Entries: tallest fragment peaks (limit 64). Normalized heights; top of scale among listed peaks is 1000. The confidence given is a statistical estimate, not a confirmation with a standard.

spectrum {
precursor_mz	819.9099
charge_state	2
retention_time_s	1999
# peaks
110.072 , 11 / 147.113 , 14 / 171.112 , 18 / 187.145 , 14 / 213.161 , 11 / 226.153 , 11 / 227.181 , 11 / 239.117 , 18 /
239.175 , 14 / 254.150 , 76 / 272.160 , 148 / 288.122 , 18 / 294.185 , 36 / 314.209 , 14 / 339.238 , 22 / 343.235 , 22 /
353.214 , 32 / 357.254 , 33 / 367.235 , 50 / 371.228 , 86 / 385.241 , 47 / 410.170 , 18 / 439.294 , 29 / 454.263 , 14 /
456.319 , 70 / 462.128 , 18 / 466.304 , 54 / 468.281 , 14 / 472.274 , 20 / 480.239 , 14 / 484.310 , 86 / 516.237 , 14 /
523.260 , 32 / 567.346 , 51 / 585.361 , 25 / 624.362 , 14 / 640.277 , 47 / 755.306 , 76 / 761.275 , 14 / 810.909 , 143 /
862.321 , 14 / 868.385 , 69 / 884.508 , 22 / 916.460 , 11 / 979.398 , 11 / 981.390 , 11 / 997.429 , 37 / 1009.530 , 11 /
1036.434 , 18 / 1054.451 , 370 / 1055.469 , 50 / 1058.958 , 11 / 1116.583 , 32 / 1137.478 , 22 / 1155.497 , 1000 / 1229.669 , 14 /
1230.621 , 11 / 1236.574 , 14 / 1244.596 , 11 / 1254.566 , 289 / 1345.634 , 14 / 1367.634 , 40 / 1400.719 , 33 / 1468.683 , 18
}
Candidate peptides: {"IGTLVTGEIDC[Carbamidomethyl]ADFK": "firm"}
PTMs: carbamidomethylation on C11
Cleavages seen: 13 of 14
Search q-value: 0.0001
From protein: Serine decarboxylase (CEY00_Acc11579, A0A2R6R2Q8)
Residues: 207-221
Organism: Actinidia chinensis
Order taken from the database: I1-G2
What each peak is: y1 = 147.113 | b2 = 171.112 | int(LV) = 213.161 | b3-H2O = 254.150 | b3 = 272.160 | y2 = 294.185 | int(TLV) = 314.209 | b4-H2O = 367.235 | int(GTLV) = 371.228 | b4 = 385.241 | a5 = 456.319 | int(DC[Carbamidomethyl]AD) = 462.128 | b5-H2O = 466.304 | y4 = 480.239 | b5 = 484.310 | b6-H2O = 567.346 | b6 = 585.361 | b7-H2O = 624.362 | y5 = 640.277 | y6 = 755.306 | p-H2O++ = 810.909 | y7 = 868.385 | b9 = 884.508 | y8 = 997.429 | y9-H2O = 1036.434 | y9 = 1054.451 | y10-H2O = 1137.478 | y10 = 1155.497 | b12 = 1230.621 | y11-H2O = 1236.574 | y11 = 1254.566 | b13 = 1345.634 | y12 = 1367.634 | y13 = 1468.683

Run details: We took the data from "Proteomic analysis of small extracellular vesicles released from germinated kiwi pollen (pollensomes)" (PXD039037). Species of origin: Actinidia chinensis. Extracellular vesicles (pollensomes) were isolated from the medium of kiwi pollen germinated in vitro and profiled by proteomics. The aim was to characterise the vesicle proteome and its markers such as ALIX homolog. Sample conditions: material: extracellular vesicles from pollen; treatment: germinated pollen; medium: germination medium (10% sucrose, boric acid, calcium nitrate). The digesting enzyme was trypsin. Data were collected on TripleTOF 6600.